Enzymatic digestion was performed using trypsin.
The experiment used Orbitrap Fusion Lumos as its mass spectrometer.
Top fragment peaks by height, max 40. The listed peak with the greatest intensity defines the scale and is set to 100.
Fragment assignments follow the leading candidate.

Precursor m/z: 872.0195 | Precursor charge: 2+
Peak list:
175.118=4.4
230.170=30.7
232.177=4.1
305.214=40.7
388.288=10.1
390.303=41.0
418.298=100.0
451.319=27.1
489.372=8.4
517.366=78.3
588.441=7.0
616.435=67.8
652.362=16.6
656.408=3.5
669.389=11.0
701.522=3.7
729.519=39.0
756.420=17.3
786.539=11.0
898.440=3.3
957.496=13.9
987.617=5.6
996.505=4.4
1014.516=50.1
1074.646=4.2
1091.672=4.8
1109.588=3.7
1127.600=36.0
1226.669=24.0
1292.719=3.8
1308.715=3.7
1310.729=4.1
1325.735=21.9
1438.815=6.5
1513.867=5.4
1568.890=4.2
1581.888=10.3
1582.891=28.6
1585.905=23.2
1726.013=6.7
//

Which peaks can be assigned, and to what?
418.298 b1, 517.366 b2, 616.435 b3, 1014.516 y6, 390.303 a1, 305.214 cleaved tag, 729.519 b4, 1127.600 y7, 451.319 y1, 1226.669 y8, 1325.735 y9, 756.420 y3, 652.362 y2-NH3, 957.496 y5, 669.389 y2, 786.539 b5, 489.372 a2, 588.441 a3, 987.617 b7, 996.505 y6-H2O, 1074.646 b8, 1292.719 b9, 701.522 a4, 1109.588 y7-H2O, 1308.715 y9-NH3

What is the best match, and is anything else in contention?
(tmtpro)-IVVLGSNSW(diox)K(tmtpro)
Match confidence: probable, 90%

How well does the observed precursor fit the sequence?
The m/z should be 872.0185 in theory, so the error is +1.2 ppm.

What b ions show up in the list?
b1, b2, b3, b4, b5, b7, b8 and b9.